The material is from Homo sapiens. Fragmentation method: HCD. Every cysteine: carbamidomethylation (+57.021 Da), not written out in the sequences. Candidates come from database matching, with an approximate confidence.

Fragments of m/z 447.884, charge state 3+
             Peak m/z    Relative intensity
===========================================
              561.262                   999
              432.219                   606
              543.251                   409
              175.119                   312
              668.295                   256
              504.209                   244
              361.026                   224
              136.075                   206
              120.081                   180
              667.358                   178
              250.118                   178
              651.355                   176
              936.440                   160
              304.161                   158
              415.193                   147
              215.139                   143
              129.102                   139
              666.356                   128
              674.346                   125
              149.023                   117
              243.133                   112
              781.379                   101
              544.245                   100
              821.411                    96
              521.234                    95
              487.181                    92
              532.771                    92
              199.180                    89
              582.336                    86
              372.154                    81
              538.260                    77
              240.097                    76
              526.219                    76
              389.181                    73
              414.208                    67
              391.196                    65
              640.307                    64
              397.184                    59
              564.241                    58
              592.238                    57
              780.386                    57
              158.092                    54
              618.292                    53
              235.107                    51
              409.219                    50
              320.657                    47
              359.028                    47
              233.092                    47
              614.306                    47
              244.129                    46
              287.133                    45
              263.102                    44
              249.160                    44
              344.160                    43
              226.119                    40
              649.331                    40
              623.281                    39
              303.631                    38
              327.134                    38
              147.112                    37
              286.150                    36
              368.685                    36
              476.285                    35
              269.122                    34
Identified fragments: 120.081 = imm F, 136.075 = imm Y, 158.092 = y1-17, 175.119 = y1, 215.139 = int. LE-28, 235.107 = int. DF-28, 243.133 = int. LE, 244.129 = int. KD, 250.118 = a2, 263.102 = int. DF, 286.150 = y2-18, 287.133 = y2-17, 304.161 = y2, 389.181 = b3-17, 391.196 = b6^2, 414.208 = y3-18, 415.193 = y3-17, 432.219 = y3, 504.209 = b4-17, 521.234 = b4, 532.771 = y8^2, 543.251 = y4-18, 561.262 = y4, 614.306 = y9^2, 674.346 = y5, 781.379 = b6, 821.411 = y6, 936.440 = y7
Plausible peptides:
* NYKDFLEQER - very strong
PTMs: none
Elemental formula: C59H88N16O20
Share of listed intensity explained: 63%
Cleavages seen: 9 of 9
Protein: HLA class II histocompatibility antigen, DQ beta 2 chain (HLA-DQB2, P05538)
Organism: Homo sapiens
Stretches of unproven order: none